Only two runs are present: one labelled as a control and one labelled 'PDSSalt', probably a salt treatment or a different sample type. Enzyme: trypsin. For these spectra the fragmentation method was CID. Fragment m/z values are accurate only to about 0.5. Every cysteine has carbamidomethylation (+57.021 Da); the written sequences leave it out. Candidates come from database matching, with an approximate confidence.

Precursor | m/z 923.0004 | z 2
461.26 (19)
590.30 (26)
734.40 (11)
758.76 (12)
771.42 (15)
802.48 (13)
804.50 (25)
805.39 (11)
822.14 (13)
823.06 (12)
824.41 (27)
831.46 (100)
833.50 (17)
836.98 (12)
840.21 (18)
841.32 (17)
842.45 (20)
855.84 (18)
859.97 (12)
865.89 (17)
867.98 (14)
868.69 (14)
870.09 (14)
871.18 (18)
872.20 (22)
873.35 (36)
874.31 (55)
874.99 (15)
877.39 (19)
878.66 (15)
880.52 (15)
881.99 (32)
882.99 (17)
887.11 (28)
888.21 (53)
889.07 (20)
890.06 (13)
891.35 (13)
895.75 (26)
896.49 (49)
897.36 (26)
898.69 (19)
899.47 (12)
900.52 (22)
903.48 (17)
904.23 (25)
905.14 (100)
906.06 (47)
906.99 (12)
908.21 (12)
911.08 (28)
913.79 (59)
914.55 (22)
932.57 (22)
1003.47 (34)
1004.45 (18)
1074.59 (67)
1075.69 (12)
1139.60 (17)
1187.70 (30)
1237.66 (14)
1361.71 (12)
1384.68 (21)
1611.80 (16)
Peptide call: VAALESSIAAQTLELNSK [almost certain]
Modifications: none; Formula: C79H137N21O29; Precursor mass error: -1.5 ppm; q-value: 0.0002; Measured neutral mass: 1843.986 Da
What each peak is: {"461.26": "y4+", "590.30": "y5+", "771.42": "b8+", "802.48": "y15++", "804.50": "y7+", "805.39": "y7+ M+1", "824.41": "b9-H2O+", "842.45": "b9+", "873.35": "y17++", "913.79": "precursor-H2O++", "932.57": "y8+", "1003.47": "y9+", "1004.45": "y9+ M+1", "1074.59": "y10+", "1075.69": "y10+ M+1", "1187.70": "y11+", "1237.66": "b13-H2O+", "1361.71": "y13+", "1384.68": "b14+", "1611.80": "b16+"}